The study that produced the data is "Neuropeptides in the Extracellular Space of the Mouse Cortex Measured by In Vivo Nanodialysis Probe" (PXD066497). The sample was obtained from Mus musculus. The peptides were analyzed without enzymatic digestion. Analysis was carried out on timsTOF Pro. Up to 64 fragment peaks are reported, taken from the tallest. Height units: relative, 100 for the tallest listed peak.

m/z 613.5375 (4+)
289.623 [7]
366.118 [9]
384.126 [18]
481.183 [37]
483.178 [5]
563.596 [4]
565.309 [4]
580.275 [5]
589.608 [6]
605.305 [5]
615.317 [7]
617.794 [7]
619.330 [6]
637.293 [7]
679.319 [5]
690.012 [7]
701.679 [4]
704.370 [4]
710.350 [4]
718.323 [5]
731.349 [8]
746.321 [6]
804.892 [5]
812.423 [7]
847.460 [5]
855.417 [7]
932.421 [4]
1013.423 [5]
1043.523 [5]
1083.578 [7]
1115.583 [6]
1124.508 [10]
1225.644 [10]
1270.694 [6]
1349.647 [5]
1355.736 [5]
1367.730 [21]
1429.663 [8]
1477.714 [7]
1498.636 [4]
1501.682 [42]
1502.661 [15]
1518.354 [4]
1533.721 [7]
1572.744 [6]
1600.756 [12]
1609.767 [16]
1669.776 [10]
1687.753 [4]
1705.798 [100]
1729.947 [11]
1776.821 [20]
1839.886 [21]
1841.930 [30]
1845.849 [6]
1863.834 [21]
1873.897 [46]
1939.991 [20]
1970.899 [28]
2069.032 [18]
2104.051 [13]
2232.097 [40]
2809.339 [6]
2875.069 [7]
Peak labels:
mz,ion
710.350,y6
1349.647,y12
1477.714,y13 +Q
804.892,y14(2+) +M
1705.798,y15 +P
1776.821,y16 +A
1873.897,y17 +P
1970.899,y18 +P
690.012,y19(3+) +P
384.126,b3 +HMD
481.183,b4 +P
289.623,b5(2+) +P
746.321,b7 +PA
1687.753,y15-18
366.118,b3-18
Leading candidate: HMDPPPAPMQDRSPSPRHPDVS
Confidence: 0.90
Other possibilities: none in contention
Modifications: none
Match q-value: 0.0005
Protein match: Microtubule-associated protein 1B (Map1b, P14873)
Position in protein: 2193-2214
Organism: Mus musculus